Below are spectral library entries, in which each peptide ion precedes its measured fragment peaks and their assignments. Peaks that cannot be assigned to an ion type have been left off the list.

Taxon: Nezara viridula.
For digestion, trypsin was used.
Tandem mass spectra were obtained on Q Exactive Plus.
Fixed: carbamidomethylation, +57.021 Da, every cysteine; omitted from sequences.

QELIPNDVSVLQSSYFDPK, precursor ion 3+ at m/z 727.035
159.112 45 int. VS-CO
187.108 46 int. VS
212.102 39 int. PN
226.154 101 y2-H2O
230.078 30 int. ND
242.149 107 int. LQ
244.165 999 y2
258.107 124 b2
327.131 377 int. PND
353.179 55 b3-H2O
354.165 169 b3-NH3
359.192 133 y3
371.193 313 b3
426.196 133 int. PNDV
466.262 199 b4-H2O
467.253 39 b4-NH3
484.275 411 b4
506.259 63 y4
513.226 55 int. PNDVS
669.322 115 y5
756.351 168 y6
810.395 225 b7
843.385 470 y7
954.427 126 y8-NH3
961.500 45 y17++
978.485 218 b9-H2O
1077.562 64 b10-H2O
1078.546 38 b10-NH3
1084.531 266 y9
1270.628 135 y11
Confidence: 99%

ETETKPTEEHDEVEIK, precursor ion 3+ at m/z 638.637
147.112 291 y1
203.102 78 a2
213.087 85 b2-H2O
230.150 125 int. TK
231.097 84 b2
260.198 403 y2
443.174 90 b4-H2O
595.626 210 y15+++
632.633 737 precursor-H2O+++
632.967 999 precursor-H2O+++ 13C
663.314 493 y11++
704.799 96 b12-H2O++
705.296 107 b12-H2O++ 13C
727.362 195 y12++
732.374 106 y6
818.854 216 b14-H2O++
827.856 114 b14++
869.443 100 y7
1228.569 82 y10
Confidence: 99%

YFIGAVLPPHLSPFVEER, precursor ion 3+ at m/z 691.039
143.118 144 int. IG-CO
171.113 88 int. IG
175.119 66 y1
201.125 56 int. LS
228.134 448 int. GAV
242.148 43 int. IGA
283.144 780 a2
304.162 46 y2
311.138 373 b2
341.219 144 int. IGAV
557.288 84 y9++
654.339 999 y11++
710.879 71 y12++
776.391 74 y6
824.449 220 y15++
863.421 150 y7
880.983 64 y16++
976.514 82 y8
1210.624 158 y10
1307.681 329 y11
1308.682 444 y11 13C
Confidence: 99%

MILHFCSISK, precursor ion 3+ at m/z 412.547
86.097 998 imm L/I
101.107 30 imm K
104.053 957 imm M
110.071 499 imm H
120.081 752 imm F
129.102 326 y1-H2O
130.086 202 y1-NH3
147.113 248 y1
173.129 36 int. SI-CO
199.181 164 int. IL-CO
201.123 31 int. SI
216.134 122 y2-H2O
217.116 32 y2-NH3
217.136 735 a2
223.155 91 int. LH-CO
227.176 26 int. IL
234.144 335 y2
245.132 42 b2
251.150 383 int. LH
285.133 145 int. HF
308.106 26 int. FC
347.226 26 y3
364.235 110 int. ILH
377.125 25 int. FCS-H2O
395.140 31 int. FCS
398.215 33 int. LHF
434.260 102 y4
439.713 999 y7++
495.270 28 b4
496.254 285 y8++
552.796 117 y9++
594.288 191 y5
741.359 587 y6
878.420 173 y7
Confidence: 99%

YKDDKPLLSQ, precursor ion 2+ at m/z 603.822
84.045 121 imm Q-NH3
84.081 365 imm K-NH3
86.097 243 imm L/I
101.072 81 imm Q
130.050 319 y1-NH3
136.076 712 imm Y
147.076 927 y1
183.149 43 int. PL-CO
211.145 133 int. PL
216.098 114 y2-H2O
217.082 285 y2-NH3
234.108 999 y2
244.128 27 int. KD
275.139 137 b2-NH3
292.165 386 b2
324.228 167 int. PLL
329.181 34 y3-H2O
347.191 86 y3
359.155 32 int. KDD
407.192 192 b3
411.261 77 int. PLLS
452.324 66 int. KPLL
513.286 32 y9-H2O++
513.781 73 y9-NH3++
522.218 108 b4
522.291 479 y9++
530.789 72 b9++
557.329 461 y5
594.812 69 precursor-H2O++
595.311 129 precursor-NH3++
632.305 35 b5-H2O
650.313 224 b5
685.422 95 y6
800.452 201 y7
860.446 116 b7
897.470 102 y8-H2O
915.477 987 y8
973.535 459 b8
1043.575 67 y9
1060.569 236 b9
Confidence: 99%